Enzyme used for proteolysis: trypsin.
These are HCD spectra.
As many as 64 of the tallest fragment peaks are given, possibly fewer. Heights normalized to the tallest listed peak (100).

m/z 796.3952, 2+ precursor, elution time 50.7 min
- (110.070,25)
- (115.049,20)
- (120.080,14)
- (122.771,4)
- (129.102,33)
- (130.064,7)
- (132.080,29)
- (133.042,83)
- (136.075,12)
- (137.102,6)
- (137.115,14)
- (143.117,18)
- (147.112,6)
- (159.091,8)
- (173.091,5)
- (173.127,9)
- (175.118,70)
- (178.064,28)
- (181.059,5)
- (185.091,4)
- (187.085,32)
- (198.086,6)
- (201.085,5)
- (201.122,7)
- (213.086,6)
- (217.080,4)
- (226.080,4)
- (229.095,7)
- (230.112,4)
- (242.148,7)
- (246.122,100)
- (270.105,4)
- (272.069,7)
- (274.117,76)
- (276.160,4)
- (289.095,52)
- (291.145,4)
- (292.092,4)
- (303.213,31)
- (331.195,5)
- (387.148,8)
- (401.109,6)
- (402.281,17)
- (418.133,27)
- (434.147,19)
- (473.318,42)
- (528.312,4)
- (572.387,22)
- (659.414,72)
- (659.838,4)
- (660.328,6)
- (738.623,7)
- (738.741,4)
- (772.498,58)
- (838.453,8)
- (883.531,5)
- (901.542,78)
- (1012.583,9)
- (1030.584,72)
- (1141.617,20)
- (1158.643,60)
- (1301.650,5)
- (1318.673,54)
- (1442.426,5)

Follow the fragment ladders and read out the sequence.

The precursor appears at m/z 796.3952 with charge 2+; its neutral mass is 1590.776 Da.

From the C-terminus, the y series, with water plus one proton (19.018) as its origin:
y1 175.118: +156.100 = R
y2 303.213: +128.095 = K
y3 402.281: +99.068 = V
y4 473.318: +71.037 = A
y5 572.387: +99.069 = V
y6 659.414: +87.027 = S
y7 772.498: +113.084 = L/I
y8 901.542: +129.044 = E
y9 1030.584: +129.042 = E
y10 1158.643: +128.059 = Q
y11 1318.673: +160.030 = C(+57.02)
The last y ion falls 273.11 short of MH+, which corresponds to a gap (could be C(+57.02) + L/I, or S + W, in either order)

Beginning at a proton (1.007), read the b ions from the N-terminus:
b2 274.117: +273.110 = a gap (could be C(+57.02) + L/I, or S + W, in either order)
b3 434.147: +160.030 = C(+57.02)

What the steps support is [gap 273.110]C(+57.02)QEELSVAVKR; they leave the rest open. Each L may be isoleucine.

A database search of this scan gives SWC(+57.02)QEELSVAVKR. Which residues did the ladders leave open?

273.110: SW, 273.111 by calculation
Its calculated mass is 1590.782 Da, and the precursor gives 1590.776.

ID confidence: confident, 99%
Labelled peaks: Imm-C(cam) 133.042; Imm-W 159.091; internal LS-28 173.127; y1 175.118; internal LS 201.122; a2 246.122; b2 274.117; internal C(+57.02)Q 289.095; y2 303.213; internal QEE 387.148; y3 402.281; b3 434.147; y4 473.318; y5 572.387; y6 659.414; y11^2 659.838; y7 772.498; y8-18 883.531; y8 901.542; y9-18 1012.583; y9 1030.584; y10-17 1141.617; y10 1158.643; y11-17 1301.650; y11 1318.673